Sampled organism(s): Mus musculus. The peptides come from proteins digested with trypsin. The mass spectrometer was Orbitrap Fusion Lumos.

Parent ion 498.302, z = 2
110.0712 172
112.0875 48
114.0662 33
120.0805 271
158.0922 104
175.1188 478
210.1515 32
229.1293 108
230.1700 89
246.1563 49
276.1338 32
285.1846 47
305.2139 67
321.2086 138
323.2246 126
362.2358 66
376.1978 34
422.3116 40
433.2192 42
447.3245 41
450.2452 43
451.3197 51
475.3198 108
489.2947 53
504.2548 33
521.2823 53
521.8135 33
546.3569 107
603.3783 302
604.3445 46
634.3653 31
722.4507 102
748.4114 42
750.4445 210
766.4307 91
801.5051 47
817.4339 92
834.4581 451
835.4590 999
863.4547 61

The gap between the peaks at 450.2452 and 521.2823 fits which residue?
The observed gap, 71.0371, agrees with the residue mass of alanine (A), 71.0371.

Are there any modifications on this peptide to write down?
Yes. What should be reported: a TMTpro tag on the N-terminus.

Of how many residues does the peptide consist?
Residues: 7.

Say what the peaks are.
112.0875 Imm-R-NH3 | 120.0805 Imm-F | 158.0922 y1-NH3 | 175.1188 y1 | 229.1293 y2-NH3 | 246.1563 y2 | 276.1338 internal-AGF | 305.2139 tag ion | 362.2358 b1 | 376.1978 y3-NH3 | 433.2192 y4-NH3 | 447.3245 a2 | 450.2452 y4 | 475.3198 b2 | 489.2947 p-H2O++ | 504.2548 y5-NH3 | 521.2823 y5 | 546.3569 b3 | 603.3783 b4 | 634.3653 y6 | 722.4507 a5 | 750.4445 b5

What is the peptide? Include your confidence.
(tmtpro)-GLAGFAR
Assignment confidence: 0.99